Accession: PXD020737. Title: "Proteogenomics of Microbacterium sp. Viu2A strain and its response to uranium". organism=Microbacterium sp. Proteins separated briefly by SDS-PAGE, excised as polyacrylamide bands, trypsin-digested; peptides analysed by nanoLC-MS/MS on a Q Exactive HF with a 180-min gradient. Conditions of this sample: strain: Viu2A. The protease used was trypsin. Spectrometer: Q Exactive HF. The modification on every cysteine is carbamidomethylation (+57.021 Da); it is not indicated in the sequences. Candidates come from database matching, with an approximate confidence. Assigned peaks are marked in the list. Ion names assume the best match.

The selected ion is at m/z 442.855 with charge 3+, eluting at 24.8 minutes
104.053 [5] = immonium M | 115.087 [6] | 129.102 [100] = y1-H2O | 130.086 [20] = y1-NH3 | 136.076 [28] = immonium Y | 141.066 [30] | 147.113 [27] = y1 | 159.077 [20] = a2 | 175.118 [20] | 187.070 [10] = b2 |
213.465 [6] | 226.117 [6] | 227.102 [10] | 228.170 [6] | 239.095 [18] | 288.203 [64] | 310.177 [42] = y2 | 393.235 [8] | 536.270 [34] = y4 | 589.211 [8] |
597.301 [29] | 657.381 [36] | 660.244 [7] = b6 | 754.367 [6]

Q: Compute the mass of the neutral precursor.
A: 1325.543 Da [(m/z − 1.00728) × 3].

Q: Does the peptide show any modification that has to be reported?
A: No, nothing to report.

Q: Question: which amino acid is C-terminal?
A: Lysine, symbol K.

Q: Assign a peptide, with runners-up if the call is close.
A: ADDDKDMPEYK, probability 99%

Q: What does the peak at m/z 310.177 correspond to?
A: The signal at m/z 310.177 is annotated y2: the last 2 residues (YK), charge 1+.